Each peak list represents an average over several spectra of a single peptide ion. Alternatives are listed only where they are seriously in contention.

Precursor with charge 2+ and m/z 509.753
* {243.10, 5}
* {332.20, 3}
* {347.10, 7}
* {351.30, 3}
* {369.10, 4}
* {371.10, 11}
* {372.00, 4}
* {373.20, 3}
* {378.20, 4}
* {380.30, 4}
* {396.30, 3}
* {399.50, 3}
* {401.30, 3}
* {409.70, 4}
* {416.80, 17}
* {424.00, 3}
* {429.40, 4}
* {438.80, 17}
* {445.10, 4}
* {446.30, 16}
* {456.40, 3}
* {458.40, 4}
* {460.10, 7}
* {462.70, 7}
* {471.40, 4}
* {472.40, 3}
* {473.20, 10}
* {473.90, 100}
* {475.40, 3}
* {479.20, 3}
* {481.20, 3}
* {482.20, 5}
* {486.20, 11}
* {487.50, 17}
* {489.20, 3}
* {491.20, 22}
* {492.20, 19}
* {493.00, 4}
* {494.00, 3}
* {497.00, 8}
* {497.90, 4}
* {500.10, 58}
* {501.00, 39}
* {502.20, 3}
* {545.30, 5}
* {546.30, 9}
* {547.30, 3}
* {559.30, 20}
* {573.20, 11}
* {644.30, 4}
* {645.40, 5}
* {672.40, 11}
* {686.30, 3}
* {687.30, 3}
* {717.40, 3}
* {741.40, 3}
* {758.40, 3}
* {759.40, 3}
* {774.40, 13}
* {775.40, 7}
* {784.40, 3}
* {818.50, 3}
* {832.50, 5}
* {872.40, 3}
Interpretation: ADC[+57.0215]IINANK, high, 99%
PTMs: carbamidomethylation on C3; Formula: C41H71N13O15S; Monoisotopic mass: 1017.4913 Da; Bonds covered: 8 of 8; Protein's organism: Rattus norvegicus
Marked peaks: 243.10 y2-H2O; 332.20 y3; 347.10 b3; 416.80 y7++; 446.30 y4; 460.10 b4; 473.90 y8++; 559.30 y5; 573.20 b5; 672.40 y6; 687.30 b6; 741.40 b7-NH3; 758.40 b7; 832.50 y7; 872.40 b8

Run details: Sample origin: Rattus norvegicus. Fragmentation method: CID. Low-resolution MS/MS; allow 0.5 m/z on fragment masses.